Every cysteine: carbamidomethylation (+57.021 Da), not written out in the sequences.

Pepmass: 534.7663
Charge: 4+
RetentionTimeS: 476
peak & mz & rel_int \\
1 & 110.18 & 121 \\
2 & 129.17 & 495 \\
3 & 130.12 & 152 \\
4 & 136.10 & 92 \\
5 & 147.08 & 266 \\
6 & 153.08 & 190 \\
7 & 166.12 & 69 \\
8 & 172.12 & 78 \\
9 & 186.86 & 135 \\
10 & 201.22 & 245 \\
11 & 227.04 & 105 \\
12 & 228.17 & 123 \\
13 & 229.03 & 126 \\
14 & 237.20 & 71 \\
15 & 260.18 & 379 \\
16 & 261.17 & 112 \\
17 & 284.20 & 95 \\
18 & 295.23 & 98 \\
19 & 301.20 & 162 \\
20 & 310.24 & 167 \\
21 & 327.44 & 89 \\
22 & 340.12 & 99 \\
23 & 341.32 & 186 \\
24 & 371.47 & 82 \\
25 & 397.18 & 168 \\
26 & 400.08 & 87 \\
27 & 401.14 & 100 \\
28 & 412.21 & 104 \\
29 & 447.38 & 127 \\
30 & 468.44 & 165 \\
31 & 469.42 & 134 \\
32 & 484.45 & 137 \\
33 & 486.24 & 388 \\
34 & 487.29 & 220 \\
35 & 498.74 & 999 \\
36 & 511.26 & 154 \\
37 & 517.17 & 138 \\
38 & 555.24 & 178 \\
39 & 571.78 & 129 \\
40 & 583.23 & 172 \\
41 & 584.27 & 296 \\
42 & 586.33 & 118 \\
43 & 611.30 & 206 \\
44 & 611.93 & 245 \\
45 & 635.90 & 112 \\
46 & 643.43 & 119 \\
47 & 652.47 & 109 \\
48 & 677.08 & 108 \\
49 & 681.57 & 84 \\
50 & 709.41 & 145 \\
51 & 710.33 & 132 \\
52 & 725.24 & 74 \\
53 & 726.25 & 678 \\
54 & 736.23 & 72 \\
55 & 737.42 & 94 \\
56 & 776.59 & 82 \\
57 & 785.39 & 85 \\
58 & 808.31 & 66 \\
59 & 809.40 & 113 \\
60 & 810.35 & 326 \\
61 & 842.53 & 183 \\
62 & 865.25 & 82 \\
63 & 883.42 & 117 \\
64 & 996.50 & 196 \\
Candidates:
1. VGNGEETPMIGDKVYVHYK: 99%
Molecular formula: C95H146N24O30S
Calculated monoisotopic mass: 2135.0357 Da
Precursor error: +0.2 ppm
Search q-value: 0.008
Observed mass: 2135.036 Da
Peak identities:
147.08,y1
310.24,y2
447.38,y3
709.41,y5
808.31,y6
611.30,y10^2
677.08,y11^2
725.24,y12^2
586.33,b6
129.17,a2 or y1-H2O
110.18,immonium H
136.10,immonium Y

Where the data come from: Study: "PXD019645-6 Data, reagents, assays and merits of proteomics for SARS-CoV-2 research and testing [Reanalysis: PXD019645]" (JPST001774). Proteins were cut into peptides with trypsin. The instrument in this experiment was Orbitrap Fusion Lumos. Expect fragment mass errors of up to 0.5 m/z.